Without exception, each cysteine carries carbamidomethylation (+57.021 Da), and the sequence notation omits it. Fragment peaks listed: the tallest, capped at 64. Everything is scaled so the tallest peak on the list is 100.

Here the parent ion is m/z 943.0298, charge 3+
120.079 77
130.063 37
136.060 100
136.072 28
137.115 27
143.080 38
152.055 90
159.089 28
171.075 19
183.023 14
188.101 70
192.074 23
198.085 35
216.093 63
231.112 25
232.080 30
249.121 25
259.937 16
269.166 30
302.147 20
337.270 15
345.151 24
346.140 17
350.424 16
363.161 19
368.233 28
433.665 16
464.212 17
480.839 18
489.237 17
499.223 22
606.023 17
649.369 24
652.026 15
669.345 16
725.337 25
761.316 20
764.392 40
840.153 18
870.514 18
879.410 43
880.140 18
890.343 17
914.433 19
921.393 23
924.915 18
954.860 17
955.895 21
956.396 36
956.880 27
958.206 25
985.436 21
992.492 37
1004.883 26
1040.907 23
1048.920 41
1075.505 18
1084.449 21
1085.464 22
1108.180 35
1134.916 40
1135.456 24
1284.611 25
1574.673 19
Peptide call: NTFTAWS(ph)DEES(ph)DYEIDDR(+10)DVNK(+8) [confident]
Modifications: phosphorylation on S7, phosphorylation on S11, a heavy SILAC label on R18 and a heavy SILAC label on K22; Theoretical neutral mass: 2826.0702 Da; Matched intensity: 38%; Taxon: Homo sapiens; Precursor neutral mass: 2826.068 Da; Residues whose order the peaks leave open: N1-T2, A5-D12, Y13-E14, R18-D19, N21-K22
Ion assignments:
120.079	imm F
188.101	a2
216.093	b2
879.410	y7
764.392	y6
992.492	y8
198.085	b2-H2O
269.166	y2
159.089	imm W
368.233	y3
136.072	imm Y
137.115	y1-H2O
1004.883	y16-H3PO4++
1284.611	y10
345.151	b3-H2O
649.369	y5
921.393	y15-H3PO4++
363.161	b3
346.140	b3-NH3
464.212	b4

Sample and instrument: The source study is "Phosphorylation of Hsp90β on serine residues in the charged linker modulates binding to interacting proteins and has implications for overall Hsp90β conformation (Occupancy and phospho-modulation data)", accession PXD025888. Derived from Homo sapiens. Instrument | Orbitrap Fusion.